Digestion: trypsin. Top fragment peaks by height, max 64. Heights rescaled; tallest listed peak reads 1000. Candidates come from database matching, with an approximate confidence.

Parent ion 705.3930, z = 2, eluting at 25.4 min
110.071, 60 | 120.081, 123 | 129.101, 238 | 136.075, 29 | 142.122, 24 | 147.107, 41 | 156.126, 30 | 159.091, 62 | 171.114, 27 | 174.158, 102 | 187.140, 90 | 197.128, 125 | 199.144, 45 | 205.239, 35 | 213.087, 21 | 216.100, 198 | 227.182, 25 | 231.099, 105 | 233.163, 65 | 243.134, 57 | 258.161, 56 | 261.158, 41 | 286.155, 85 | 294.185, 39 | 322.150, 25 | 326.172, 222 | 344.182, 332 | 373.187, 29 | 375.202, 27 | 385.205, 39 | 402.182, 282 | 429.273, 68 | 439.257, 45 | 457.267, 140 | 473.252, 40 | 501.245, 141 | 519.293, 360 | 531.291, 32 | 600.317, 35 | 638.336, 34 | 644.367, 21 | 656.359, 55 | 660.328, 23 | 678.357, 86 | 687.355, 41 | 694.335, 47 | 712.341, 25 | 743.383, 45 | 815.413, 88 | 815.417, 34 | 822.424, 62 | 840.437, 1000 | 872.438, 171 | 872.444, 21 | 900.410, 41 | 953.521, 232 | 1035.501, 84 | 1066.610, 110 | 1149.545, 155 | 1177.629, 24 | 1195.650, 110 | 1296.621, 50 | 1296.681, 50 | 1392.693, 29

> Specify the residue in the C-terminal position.
The residue is lysine (K).

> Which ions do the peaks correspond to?
294.185 y2 | 519.293 y4 | 656.359 y5 | 743.383 y6 | 840.437 y7 | 953.521 y8 | 1066.610 y9 | 1195.650 y10 | 344.182 b3 | 457.267 b4 | 129.101 y1-18 | 822.424 y7-18 | 1177.629 y10-18 | 197.128 b2-18 | 326.172 b3-18 | 439.257 b4-18 | 429.273 a4 | 213.087 int TE-18 | 231.099 int TE | 243.134 int EL | 322.150 int PSH | 373.187 int PQF | 694.335 int PSHPQF | 110.071 imm. H | 120.081 imm. F

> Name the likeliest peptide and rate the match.
  ITELLPSHPQFK, probability 99%